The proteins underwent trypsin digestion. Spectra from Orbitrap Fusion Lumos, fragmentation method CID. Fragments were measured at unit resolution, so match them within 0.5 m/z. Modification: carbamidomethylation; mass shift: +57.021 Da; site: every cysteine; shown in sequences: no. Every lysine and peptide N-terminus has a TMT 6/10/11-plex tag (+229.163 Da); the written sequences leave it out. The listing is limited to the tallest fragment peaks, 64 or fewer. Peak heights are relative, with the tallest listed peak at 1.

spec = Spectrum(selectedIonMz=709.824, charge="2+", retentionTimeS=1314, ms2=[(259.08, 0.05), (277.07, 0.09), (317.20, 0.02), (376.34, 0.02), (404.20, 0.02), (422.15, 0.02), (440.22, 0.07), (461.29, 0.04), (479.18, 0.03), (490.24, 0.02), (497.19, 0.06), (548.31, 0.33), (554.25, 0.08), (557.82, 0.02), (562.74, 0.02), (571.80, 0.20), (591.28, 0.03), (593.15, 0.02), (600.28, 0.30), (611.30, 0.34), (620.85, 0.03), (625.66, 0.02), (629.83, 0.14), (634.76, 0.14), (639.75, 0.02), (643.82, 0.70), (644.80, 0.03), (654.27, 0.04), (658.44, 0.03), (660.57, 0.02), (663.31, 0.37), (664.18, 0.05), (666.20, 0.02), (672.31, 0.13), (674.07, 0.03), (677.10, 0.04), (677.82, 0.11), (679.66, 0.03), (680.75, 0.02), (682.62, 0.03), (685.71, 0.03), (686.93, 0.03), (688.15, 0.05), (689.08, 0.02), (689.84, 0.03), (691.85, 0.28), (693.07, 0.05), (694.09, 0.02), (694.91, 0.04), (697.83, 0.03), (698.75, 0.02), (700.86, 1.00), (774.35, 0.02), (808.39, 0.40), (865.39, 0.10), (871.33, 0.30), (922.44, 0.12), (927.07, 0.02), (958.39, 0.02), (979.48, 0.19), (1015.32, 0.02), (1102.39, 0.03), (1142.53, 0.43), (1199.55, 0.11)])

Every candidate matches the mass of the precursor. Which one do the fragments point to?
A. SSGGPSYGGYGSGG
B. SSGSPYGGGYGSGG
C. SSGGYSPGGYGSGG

B (SSGSPYGGGYGSGG). Matching the b and y ions to the spectrum gives 15 for A, 20 for B and 15 for C.

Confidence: 99%
Marked peaks:
- y4-H2O, 259.08
- y4, 277.07
- b1, 317.20
- a2, 376.34
- b2, 404.20
- y5-H2O, 422.15
- y5, 440.22
- b3, 461.29
- y6-H2O, 479.18
- y6, 497.19
- b4, 548.31
- y7, 554.25
- y8, 611.30
- p-H2O++, 700.86
- b6, 808.39
- b7, 865.39
- y10, 871.33
- b8, 922.44
- b9, 979.48
- y13, 1102.39
- b10, 1142.53
- b11, 1199.55